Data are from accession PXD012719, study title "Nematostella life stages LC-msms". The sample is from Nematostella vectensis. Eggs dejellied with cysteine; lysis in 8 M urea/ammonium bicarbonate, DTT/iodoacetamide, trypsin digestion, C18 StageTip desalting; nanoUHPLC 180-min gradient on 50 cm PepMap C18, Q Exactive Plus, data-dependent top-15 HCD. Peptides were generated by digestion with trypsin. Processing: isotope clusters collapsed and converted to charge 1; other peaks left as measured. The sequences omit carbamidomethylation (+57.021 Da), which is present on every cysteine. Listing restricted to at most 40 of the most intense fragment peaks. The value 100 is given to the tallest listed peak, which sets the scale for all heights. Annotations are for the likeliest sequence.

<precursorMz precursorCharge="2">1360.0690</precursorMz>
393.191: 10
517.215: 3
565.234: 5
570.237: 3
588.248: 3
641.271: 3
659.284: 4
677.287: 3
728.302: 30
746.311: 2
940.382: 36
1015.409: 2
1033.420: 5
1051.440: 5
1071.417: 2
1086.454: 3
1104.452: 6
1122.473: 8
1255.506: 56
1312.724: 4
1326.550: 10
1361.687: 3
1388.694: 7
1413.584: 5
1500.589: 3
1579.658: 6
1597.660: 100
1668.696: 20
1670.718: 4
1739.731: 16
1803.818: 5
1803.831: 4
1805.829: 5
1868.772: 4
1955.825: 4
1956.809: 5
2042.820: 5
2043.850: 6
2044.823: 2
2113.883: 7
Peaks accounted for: y3 +MSR = 393.191, y5 +GD = 565.234, y6 +Y = 728.302, y8 +PD = 940.382, y9 +M = 1071.417, y11 +PS = 1255.506, y12 +A = 1326.550, y13 +S = 1413.584, y14 +S = 1500.589, y15 +P = 1597.660, y16 +A = 1668.696, y17 +A = 1739.731, y18 +E = 1868.772, y19 +S = 1955.825, y20 +S = 2042.820, y21 +A = 2113.883, b8 = 677.287, b12 = 1051.440, b13 +A = 1122.473, y15-H2O = 1579.658, b6-H2O = 517.215, b7-H2O = 588.248, b8-H2O = 659.284, b9-H2O = 746.311, b12-H2O = 1033.420, b13-H2O = 1104.452
Top hit: MGSASTAASSEAAPSSAPSMPDYGDMSR
How sure: firm
Molecular formula: C108H171N31O45S3
Calculated monoisotopic mass: 2718.1207 Da
Error: +1.0 ppm
Bond coverage: 16 of 27
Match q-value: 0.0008
Source protein: K Homology domain-containing protein (NEMVEDRAFT_v1g244532, A7SDL7)
Position in protein: 38-65
Taxon: Nematostella vectensis
Measured neutral mass: 2718.123 Da